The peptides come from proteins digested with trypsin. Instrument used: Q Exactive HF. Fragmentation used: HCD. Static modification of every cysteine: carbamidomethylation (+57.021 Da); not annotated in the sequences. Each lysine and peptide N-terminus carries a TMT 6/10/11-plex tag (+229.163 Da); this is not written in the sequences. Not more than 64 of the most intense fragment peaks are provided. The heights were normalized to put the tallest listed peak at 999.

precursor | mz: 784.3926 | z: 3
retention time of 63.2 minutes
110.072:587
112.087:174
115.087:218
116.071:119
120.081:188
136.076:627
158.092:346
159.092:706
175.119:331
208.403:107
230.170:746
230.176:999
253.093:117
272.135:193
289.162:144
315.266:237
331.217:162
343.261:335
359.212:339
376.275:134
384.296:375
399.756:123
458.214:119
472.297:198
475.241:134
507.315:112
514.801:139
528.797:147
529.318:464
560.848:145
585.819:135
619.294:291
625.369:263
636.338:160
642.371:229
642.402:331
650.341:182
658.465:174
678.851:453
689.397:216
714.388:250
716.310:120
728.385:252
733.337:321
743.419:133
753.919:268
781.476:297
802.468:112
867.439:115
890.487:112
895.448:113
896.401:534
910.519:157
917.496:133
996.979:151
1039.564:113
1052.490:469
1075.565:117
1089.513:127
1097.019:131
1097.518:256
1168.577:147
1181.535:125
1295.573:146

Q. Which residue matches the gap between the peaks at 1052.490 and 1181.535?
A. Between the peaks lies a gap of 129.045, matching glutamate (E), for which the residue mass is 129.043.

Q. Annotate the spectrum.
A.
y1: 175.119
y3: 289.162
y4: 475.241
y6: 619.294
y7: 733.337
y8: 896.401
y10: 1052.490
y11: 1181.535
y12: 1295.573
y18 2+: 996.979
b1: 359.212
b2: 472.297
b3: 529.318
b4: 642.402
b5 2+: 399.756
b7 2+: 528.797
b8 2+: 585.819
b9 2+: 650.341
b10 2+: 678.851
b11 2+: 728.385
b14 2+: 895.448
y1-NH3: 158.092
y3-NH3: 272.135
y4-NH3: 458.214
y7-NH3: 716.310
b5-NH3: 781.476
b6-NH3: 910.519
b7-NH3: 1039.564
a1: 331.217
Imm-R-NH3: 112.087
Imm-Y: 136.076
Imm-W: 159.092
tag ion: 230.170

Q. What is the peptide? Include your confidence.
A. ELGLREENEGVYNGSWGGR (confident)

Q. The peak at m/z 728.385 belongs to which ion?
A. m/z 728.385 = b11 2+; the first 11 residues (ELGLREENEGV), charge 2+.

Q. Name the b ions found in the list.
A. b1, b2, b3, b4, b5, b7, b8, b9, b10, b11 and b14.